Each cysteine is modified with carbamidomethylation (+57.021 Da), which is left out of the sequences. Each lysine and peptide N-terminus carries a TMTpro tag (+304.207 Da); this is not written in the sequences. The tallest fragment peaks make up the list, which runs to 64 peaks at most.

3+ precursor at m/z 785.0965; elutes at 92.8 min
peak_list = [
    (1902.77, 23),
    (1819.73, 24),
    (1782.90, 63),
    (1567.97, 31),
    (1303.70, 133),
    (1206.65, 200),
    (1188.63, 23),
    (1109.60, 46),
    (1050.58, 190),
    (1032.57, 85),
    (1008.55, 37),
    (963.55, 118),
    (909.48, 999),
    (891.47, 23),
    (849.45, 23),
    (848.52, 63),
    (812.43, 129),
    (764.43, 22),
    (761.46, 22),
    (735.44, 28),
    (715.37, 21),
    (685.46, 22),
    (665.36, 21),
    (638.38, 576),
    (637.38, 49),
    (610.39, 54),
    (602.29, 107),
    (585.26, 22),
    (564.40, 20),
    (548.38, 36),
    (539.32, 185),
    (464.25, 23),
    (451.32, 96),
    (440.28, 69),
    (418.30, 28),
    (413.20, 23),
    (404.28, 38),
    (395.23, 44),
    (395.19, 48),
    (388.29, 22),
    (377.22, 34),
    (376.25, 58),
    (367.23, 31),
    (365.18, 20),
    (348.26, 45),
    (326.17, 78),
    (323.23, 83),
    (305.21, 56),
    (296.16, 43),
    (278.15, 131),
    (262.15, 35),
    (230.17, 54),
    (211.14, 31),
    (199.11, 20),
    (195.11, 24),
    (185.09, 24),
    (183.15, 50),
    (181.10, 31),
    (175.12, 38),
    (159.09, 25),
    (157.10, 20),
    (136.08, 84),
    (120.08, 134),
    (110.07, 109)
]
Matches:
- AYVPLDSPPTVPPLPNESR (near certain, 99%)
Calculated mass: 2352.2650 Da
Intensity explained: 77%
Cleavages seen: 16 of 18
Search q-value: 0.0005
Protein: Pleckstrin homology domain containing A6 (Plekha6, A0A8I6AI30)
Stretches of unproven order: P15-E17
Interpreted peaks: 136.08 [immonium Y], 157.10 [internal SP-CO], 175.12 [y1], 181.10 [internal PT-H2O], 183.15 [internal PL-CO], 185.09 [internal SP], 195.11 [internal PP], 199.11 [internal PT], 211.14 [internal PL], 262.15 [y2], 278.15 [internal PPT-H2O], 296.16 [internal PPT], 305.21 [intact tag], 326.17 [internal PLD], 348.26 [a1], 376.25 [b1], 395.23 [internal PPTV], 413.20 [internal PLDS], 539.32 [b2], 585.26 [y5-NH3], 602.29 [y5], 610.39 [a3], 638.38 [b3], 715.37 [y6], 735.44 [b4], 812.43 [y7], 848.52 [b5], 849.45 [y16-H2O^2], 891.47 [y8-H2O], 909.48 [y8], 963.55 [b6], 1008.55 [y9], 1032.57 [b7-H2O], 1050.58 [b7], 1109.60 [y10], 1188.63 [y11-H2O], 1206.65 [y11], 1303.70 [y12]

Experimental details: Sampled organism(s): Rattus norvegicus. The sample: material: hippocampus; time: young adult (8 weeks old at start); tmt mix: ethanol gavage and water gavage rats; fraction: 1. Proteolysis was carried out with trypsin. What were the spectra measured on? Q Exactive HF.